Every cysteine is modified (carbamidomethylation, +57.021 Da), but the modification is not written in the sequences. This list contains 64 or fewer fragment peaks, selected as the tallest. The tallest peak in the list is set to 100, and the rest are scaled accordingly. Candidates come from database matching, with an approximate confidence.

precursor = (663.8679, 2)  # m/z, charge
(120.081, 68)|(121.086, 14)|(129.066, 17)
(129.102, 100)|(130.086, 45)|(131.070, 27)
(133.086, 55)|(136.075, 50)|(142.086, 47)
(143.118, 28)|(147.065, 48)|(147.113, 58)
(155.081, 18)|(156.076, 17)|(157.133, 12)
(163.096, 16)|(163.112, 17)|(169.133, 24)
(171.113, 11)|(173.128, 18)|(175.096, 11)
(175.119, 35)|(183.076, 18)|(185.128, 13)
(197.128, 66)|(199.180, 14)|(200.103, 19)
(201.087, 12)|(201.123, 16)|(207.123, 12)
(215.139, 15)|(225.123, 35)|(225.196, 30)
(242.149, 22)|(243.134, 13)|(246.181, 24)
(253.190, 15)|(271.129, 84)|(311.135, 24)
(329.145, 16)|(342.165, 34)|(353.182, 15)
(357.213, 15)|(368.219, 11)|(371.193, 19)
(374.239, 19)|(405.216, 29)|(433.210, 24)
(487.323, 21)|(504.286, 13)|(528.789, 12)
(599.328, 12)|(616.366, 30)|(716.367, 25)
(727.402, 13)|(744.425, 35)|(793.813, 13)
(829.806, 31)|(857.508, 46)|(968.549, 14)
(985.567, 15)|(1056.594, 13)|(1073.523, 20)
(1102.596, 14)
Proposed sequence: (ac)-VEAQLQELQVK (highly likely, 85%)
Chemical formula: C58H99N15O20 | Theoretical neutral mass: 1325.7191 Da | Error: +1.6 ppm | Matched intensity: 41% | Bonds covered: 10 of 10 | Species: Homo sapiens | Measured neutral mass: 1325.721 Da | Order not shown by the fragments: none
Ions assigned: y1-H2O (129.10); y1-NH3 (130.09); b1 (142.09); y1 (147.11); a2 (243.13); y2 (246.18); b2 (271.13); int EAQ-H2O (311.14); int EAQ (329.15); b3 (342.17); int LQE-H2O (353.18); y3-NH3 (357.21); int LQE (371.19); y3 (374.24); y4 (487.32); y5 (616.37); y6-NH3 (727.40); y6 (744.43); y7 (857.51); y8 (985.57); y9 (1056.59)

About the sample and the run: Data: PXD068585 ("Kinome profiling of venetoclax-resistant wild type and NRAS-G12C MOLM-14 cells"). Biological source: Homo sapiens. The peptides result from digestion with trypsin. Instrument = Q Exactive HF; fragmentation = HCD.